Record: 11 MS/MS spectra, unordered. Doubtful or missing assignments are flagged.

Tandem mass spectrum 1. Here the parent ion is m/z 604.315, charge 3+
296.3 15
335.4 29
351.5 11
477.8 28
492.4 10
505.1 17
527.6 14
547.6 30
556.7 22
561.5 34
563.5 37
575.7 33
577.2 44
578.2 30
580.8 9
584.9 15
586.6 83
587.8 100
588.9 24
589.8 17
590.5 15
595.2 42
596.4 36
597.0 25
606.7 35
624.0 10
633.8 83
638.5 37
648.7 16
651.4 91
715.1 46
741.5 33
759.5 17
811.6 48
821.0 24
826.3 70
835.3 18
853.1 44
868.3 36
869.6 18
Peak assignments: -
Match: not identified

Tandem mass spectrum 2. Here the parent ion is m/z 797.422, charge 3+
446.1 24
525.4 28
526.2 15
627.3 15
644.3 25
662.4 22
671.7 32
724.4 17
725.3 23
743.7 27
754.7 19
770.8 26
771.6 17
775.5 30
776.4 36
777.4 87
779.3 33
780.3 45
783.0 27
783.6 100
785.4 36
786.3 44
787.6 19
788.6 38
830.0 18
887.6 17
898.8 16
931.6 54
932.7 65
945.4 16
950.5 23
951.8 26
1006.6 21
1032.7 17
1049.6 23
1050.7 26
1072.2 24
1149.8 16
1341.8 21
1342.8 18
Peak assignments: -
Match: no confident match

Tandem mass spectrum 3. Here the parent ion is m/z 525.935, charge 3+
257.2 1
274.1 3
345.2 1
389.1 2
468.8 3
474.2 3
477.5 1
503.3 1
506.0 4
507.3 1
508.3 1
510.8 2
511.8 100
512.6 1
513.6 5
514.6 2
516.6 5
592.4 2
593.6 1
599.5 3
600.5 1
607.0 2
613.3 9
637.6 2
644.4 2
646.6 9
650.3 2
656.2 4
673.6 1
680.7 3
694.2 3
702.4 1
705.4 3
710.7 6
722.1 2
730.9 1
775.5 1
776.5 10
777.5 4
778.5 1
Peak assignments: -
Match: unidentified

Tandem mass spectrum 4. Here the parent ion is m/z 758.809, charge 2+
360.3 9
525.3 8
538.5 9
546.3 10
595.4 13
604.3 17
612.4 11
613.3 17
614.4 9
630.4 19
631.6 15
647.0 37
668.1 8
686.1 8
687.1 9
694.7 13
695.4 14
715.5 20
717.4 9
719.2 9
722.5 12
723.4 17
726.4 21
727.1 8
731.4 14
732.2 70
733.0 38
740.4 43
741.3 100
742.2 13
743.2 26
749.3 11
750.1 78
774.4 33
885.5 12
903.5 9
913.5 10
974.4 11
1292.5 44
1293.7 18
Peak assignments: 604.3 = y4, 717.4 = y5, 774.4 = y6, 903.5 = y7, 974.4 = y8, 538.5 = y9^2, 1292.5 = y11, 647.0 = y11^2, 715.5 = y12^2, 743.2 = b7, 913.5 = b9, 525.3 = b5-H2O, 885.5 = y7-H2O or a9, 750.1 = precursor-H2O^2, 1293.7 = y11 isotope
Match: SHGC(cam)TAEGLC(cam)C(cam)HK, 0.99
Cleavages seen: 8 of 12
Protein: Insulin receptor (Insr, P15208)
Position in protein: 225-237

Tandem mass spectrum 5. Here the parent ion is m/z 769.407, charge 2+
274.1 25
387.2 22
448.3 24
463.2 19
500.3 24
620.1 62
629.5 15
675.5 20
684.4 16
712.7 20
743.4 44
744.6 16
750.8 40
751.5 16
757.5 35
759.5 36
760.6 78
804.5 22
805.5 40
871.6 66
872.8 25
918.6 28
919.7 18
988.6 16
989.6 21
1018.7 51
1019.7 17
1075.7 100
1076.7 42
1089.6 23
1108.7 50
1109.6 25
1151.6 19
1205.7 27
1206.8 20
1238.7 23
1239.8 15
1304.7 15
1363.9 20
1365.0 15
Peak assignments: -
Match: none found

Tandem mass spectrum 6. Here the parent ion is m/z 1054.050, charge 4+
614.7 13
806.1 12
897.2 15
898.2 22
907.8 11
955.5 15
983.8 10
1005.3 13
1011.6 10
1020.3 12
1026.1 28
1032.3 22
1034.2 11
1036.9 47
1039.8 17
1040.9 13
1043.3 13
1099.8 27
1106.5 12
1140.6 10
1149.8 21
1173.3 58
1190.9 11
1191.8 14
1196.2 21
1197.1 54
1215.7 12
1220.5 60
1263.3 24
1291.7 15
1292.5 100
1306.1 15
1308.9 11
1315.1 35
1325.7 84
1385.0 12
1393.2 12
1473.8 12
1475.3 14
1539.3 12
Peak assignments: -
Match: unidentified

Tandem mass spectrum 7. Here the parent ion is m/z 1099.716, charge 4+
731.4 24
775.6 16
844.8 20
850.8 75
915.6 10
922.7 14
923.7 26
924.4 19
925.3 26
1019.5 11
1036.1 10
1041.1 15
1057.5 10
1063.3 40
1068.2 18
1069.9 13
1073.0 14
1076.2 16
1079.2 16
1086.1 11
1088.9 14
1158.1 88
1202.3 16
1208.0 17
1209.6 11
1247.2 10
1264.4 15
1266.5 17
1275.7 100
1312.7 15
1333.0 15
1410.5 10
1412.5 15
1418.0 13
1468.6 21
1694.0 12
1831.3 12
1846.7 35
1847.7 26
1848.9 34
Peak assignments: -
Match: no peptide assigned

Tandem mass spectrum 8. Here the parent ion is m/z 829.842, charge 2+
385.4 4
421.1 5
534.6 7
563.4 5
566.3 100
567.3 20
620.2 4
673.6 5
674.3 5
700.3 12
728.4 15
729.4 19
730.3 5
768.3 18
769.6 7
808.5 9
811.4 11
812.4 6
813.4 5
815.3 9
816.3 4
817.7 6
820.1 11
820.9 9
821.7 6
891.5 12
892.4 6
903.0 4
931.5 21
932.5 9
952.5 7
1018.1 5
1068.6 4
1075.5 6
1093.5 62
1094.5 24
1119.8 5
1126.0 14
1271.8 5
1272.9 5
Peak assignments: 566.3 = y4, 768.3 = y6, 931.5 = y7, 1068.6 = y8, 421.1 = b3, 728.4 = b6, 891.5 = b7, 1093.5 = b9, 1075.5 = b9-H2O, 700.3 = a6, 567.3 = y4 isotope, 892.4 = b7 isotope, 932.5 = y7 isotope, 1094.5 = b9 isotope
Match: (-nh3)-C(cam)NYLGHYSDPMYR, 0.99
Cleavages seen: 5 of 12
Protein: Thrombospondin-1 (Thbs1, P35441)
Position in protein: 663-675

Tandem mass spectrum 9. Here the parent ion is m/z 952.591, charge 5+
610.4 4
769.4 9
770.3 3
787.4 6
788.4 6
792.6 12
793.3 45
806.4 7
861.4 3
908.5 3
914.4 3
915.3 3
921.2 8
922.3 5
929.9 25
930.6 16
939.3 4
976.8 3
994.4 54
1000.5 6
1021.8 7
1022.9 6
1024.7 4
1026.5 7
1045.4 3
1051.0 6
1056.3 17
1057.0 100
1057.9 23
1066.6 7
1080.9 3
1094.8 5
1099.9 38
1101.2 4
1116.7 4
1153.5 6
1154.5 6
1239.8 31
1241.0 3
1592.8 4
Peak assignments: -
Match: no confident match

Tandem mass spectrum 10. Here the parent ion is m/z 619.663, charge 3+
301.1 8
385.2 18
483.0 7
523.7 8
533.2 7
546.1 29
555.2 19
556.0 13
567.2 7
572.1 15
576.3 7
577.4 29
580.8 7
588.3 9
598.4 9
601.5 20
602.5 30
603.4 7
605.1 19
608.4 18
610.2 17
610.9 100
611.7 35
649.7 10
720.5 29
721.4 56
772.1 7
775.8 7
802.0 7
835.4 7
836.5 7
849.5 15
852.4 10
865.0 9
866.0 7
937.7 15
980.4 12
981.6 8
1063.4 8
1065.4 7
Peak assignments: -
Match: unidentified

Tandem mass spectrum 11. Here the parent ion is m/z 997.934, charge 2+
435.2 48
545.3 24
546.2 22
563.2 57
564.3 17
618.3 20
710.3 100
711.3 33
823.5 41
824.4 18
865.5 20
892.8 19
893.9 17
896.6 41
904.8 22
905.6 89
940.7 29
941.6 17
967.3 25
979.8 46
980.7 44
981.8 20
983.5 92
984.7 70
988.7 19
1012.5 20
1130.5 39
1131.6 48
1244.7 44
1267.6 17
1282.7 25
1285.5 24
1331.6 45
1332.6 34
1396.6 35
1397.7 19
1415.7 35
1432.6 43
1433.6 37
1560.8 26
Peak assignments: -
Match: no confident match

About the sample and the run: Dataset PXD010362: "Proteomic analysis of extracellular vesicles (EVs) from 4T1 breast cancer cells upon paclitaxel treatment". The sample under study is from Mus musculus. Mass spectrometer: LTQ Orbitrap Elite. Fragments were measured at unit resolution, so match them within 0.5 m/z.